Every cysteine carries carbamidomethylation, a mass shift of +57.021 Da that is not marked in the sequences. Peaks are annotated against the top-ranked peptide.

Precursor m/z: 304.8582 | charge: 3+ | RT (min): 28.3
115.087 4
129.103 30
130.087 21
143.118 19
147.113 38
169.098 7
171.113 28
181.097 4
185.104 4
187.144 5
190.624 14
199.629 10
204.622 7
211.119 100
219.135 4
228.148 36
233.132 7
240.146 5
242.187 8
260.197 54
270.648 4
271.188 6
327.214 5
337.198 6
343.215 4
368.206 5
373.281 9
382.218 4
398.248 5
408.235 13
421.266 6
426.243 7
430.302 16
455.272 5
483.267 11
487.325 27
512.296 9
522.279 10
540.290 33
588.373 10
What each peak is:
- y1, 147.113
- y2, 260.197
- y3, 373.281
- y3(2+), 187.144
- y4, 430.302
- y5, 487.325
- y6, 588.373
- y7(2+), 343.215
- y8(2+), 421.266
- b2, 228.148
- b4, 426.243
- b5, 483.267
- b6, 540.290
- b6(2+), 270.648
- y1-H2O, 129.103
- y1-NH3, 130.087
- y2-H2O, 242.187
- b2-NH3, 211.119
- b4-H2O, 408.235
- b4-H2O(2+), 204.622
- b5-H2O(2+), 233.132
- b6-H2O, 522.279
- a4, 398.248
- a5, 455.272
- a6, 512.296
- int GI-CO, 143.118
- int GI, 171.113
Best match: ARPTGGILK
Estimated confidence: almost certain
Molecular formula: C40H73N13O11
Monoisotopic mass: 911.5553 Da
Intensity explained: 87%
Residues whose order the peaks leave open: none

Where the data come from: Derived from Homo sapiens. Peptide fragmentation: HCD.